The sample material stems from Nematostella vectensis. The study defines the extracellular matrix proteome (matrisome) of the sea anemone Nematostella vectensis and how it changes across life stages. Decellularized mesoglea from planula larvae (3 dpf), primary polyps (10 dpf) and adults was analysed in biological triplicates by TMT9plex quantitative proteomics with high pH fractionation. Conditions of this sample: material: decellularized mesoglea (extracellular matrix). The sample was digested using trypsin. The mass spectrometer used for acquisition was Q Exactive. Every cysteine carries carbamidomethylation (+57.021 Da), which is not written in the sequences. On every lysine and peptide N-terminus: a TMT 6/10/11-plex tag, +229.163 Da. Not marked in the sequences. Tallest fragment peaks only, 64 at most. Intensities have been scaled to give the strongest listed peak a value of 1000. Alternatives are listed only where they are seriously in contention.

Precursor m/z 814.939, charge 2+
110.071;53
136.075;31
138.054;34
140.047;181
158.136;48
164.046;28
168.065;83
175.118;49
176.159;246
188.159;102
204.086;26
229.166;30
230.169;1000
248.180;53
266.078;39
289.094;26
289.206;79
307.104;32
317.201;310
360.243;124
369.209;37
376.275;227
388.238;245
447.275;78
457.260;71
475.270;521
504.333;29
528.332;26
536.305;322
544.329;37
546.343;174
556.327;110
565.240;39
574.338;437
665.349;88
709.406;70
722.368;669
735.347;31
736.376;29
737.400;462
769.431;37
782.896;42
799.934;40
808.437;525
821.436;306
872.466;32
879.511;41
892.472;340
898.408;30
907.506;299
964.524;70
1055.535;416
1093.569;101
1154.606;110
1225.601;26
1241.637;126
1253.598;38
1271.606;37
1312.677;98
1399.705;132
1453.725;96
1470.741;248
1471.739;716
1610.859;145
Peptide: SASVYAVGECK
How sure: high
Next best: none in contention
Modifications: only the fixed ones | Chemical formula: C65[13C]8H119N15[15N]2O22S | Protein match: cAMP-dependent protein kinase regulatory subunit (NEMVEDRAFT_v1g234931, A7S513) | Precursor neutral mass: 1627.863 Da
Fragment ions: 376.275: y1, 536.305: y2, 665.349: y3, 722.368: y4, 821.436: y5, 892.472: y6, 1055.535: y7, 1154.606: y8, 1241.637: y9, 1312.677: y10, 317.201: b1, 388.238: b2, 475.270: b3, 574.338: b4, 737.400: b5, 808.437: b6, 907.506: b7, 964.524: b8, 1093.569: b9, 1253.598: b10, 457.260: b3-H2O, 556.327: b4-H2O, 289.206: a1, 360.243: a2, 447.275: a3, 546.343: a4, 709.406: a5, 879.511: a7, 1225.601: a10, 136.075: imm(Y), 230.169: intact tag